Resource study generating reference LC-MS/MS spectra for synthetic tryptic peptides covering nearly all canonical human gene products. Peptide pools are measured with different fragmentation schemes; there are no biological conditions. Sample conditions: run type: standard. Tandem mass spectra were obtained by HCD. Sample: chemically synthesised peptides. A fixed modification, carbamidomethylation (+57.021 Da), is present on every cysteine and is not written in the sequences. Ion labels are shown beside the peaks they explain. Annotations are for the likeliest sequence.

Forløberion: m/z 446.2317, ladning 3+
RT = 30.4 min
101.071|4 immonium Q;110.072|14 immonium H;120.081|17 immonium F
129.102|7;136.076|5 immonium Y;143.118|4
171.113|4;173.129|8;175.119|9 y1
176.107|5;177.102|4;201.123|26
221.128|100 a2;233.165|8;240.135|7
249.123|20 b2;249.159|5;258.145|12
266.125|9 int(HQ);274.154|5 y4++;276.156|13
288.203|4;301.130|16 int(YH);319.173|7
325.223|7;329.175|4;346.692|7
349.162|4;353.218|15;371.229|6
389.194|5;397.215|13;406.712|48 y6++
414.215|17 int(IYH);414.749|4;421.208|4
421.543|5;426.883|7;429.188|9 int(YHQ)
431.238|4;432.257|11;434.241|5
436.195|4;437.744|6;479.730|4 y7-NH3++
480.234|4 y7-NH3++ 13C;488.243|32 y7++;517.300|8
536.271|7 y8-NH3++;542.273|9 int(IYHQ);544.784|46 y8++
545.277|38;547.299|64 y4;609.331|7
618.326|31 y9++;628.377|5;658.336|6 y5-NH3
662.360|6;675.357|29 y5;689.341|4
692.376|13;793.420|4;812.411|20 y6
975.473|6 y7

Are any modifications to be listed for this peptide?
Modifications to report: none.

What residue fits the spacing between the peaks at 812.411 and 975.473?
Subtraction gives 163.062, which matches the residue mass of tyrosine (Y) (163.063).

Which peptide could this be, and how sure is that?
TFIYHQPFQR
How sure: near certain, 99%
Other possibilities: none close